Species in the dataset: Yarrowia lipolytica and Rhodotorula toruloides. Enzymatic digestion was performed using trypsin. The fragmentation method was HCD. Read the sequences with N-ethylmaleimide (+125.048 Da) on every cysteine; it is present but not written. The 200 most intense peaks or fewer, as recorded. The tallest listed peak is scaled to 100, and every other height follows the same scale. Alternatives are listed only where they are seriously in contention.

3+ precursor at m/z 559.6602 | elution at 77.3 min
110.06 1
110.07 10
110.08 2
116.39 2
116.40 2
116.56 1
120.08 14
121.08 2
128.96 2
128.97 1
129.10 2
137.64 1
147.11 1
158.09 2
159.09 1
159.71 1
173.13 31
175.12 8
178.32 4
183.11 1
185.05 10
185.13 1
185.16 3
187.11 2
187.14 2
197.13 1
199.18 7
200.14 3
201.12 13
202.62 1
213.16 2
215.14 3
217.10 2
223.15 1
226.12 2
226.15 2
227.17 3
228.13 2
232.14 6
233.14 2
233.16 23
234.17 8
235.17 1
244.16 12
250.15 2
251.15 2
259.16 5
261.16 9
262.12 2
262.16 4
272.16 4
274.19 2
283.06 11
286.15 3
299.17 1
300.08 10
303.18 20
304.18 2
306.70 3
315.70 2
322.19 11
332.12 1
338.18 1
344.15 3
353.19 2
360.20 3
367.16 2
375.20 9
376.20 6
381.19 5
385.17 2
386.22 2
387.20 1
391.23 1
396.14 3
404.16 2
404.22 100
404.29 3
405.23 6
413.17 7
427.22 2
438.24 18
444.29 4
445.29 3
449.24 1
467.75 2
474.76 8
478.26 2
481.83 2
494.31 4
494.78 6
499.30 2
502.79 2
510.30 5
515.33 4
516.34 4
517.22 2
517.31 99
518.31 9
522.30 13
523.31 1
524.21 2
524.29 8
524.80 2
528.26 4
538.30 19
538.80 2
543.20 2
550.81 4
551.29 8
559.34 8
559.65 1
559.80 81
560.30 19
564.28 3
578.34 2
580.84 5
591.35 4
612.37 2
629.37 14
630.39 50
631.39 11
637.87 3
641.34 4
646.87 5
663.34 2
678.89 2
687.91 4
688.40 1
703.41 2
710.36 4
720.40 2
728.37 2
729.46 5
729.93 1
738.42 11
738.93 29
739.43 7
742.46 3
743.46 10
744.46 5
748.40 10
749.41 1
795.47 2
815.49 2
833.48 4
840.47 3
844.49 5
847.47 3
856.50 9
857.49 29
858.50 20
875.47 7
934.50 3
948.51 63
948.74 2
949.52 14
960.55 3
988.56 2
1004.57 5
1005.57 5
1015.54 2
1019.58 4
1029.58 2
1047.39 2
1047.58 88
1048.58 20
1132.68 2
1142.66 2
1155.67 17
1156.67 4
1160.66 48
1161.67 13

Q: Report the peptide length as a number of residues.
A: 16 amino acid residues.

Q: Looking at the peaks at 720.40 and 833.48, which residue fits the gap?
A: They sit 113.08 apart, and that matches leucine or isoleucine (L/I) (residue mass 113.08).

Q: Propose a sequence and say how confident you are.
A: SLALHPTLDVLITAGR, probability 99%

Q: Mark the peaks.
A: 110.07 = imm H | 158.09 = y1-NH3 | 173.13 = a2 | 175.12 = y1 | 183.11 = b2-H2O | 185.13 = internal LA | 185.16 = internal VL-CO | 187.14 = internal TL-CO | 197.13 = internal TL-H2O | 199.18 = internal LI-CO | 201.12 = b2 | 202.62 = y4²⁺ | 213.16 = internal VL | 215.14 = internal TL | 223.15 = internal LH-CO | 227.17 = internal LI | 232.14 = y2 | 233.14 = y2 isotope | 244.16 = a3 | 250.15 = y5-H2O²⁺ | 251.15 = internal LH | 259.16 = y5²⁺ | 272.16 = b3 | 286.15 = y3-NH3 | 303.18 = y3 | 304.18 = y3 isotope | 306.70 = y6-H2O²⁺ | 315.70 = y6²⁺ | 322.19 = internal ALH | 386.22 = y4-H2O | 387.20 = y4-NH3 | 404.22 = y4 | 405.23 = y4 isotope | 427.22 = internal PTLD | 474.76 = b9²⁺ | 494.31 = a5 | 499.30 = y5-H2O | 517.31 = y5 | 518.31 = y5 isotope | 522.30 = b5 | 524.29 = b10²⁺ | 524.80 = b10²⁺ isotope | 578.34 = y11²⁺ | 580.84 = b11²⁺ | 630.39 = y6 | 631.39 = y6 isotope | 637.87 = y12-H2O²⁺ | 646.87 = y12²⁺ | 678.89 = b13-H2O²⁺ | 687.91 = b13²⁺ | 688.40 = b13²⁺ isotope | 703.41 = y13²⁺ | 720.40 = b7 | 729.46 = y7 | 729.93 = y14-H2O²⁺ | 738.93 = y14²⁺ | 739.43 = y14²⁺ isotope | 795.47 = y15²⁺ | 833.48 = b8 | 844.49 = y8 | 948.51 = b9 | 949.52 = b9 isotope | 1019.58 = a10 | 1029.58 = b10-H2O | 1047.58 = b10 | 1048.58 = b10 isotope | 1132.68 = a11 | 1142.66 = b11-H2O | 1155.67 = y11 | 1156.67 = y11 isotope | 1160.66 = b11 | 1161.67 = b11 isotope